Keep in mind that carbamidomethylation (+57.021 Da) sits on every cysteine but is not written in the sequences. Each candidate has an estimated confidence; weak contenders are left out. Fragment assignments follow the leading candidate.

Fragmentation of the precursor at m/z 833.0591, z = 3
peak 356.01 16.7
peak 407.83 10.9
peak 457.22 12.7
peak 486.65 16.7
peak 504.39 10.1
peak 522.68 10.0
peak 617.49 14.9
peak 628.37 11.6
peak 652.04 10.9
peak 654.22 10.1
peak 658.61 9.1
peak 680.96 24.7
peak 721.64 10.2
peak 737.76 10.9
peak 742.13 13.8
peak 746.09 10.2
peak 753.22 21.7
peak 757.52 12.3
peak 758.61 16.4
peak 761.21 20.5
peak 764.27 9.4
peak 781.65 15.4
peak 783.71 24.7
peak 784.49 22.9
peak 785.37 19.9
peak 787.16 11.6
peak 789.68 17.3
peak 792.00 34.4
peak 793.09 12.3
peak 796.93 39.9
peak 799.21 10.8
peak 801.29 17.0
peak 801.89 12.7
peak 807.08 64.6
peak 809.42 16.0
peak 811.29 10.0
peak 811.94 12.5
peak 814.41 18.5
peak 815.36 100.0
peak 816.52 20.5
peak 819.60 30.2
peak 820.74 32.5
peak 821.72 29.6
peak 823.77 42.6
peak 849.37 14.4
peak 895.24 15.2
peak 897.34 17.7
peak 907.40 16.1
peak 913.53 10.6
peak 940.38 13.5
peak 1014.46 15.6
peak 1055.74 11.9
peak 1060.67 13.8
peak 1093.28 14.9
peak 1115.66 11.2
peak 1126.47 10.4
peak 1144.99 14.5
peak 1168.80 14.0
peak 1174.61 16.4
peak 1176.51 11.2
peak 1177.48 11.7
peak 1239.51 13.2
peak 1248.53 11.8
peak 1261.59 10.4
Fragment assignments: y3 = 457.22; b9²⁺ = 504.39; y12²⁺ = 746.09; b14-H2O²⁺ = 792.00; b7 = 807.08; y7 = 897.34; y8 = 1060.67; y19²⁺ = 1126.47; y9 = 1174.61; y10 = 1261.59
Best candidate: MDGDKPYVTDNSNYIVDLYFK [99%]
Molecular formula: C113H165N25O37S
Theoretical neutral mass: 2496.1519 Da
Precursor mass error: +1.4 ppm
Bonds covered: 8 of 20
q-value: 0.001
Source protein: ribose-5-phosphate isomerase (KP509_16G077200, A0A8T2T4B2)
Organism: Ceratopteris richardii
Precursor neutral mass: 2496.155 Da
Residues the ladder does not order: M1-D2, G3-Y7, V8-T9, D10-N11, I15-L18, Y19-K21

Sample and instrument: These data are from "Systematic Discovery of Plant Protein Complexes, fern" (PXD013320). The sample originates from Ceratopteris richardii. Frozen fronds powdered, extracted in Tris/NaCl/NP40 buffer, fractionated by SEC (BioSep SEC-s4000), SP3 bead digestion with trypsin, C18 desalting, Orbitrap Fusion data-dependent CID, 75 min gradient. Sample details: run type: fraction series; material: frond extract; extract: native extract, size exclusion chromatography. Protease used: trypsin. What were the spectra measured on? Orbitrap Fusion. Fragments were measured at unit resolution, so match them within 0.5 m/z.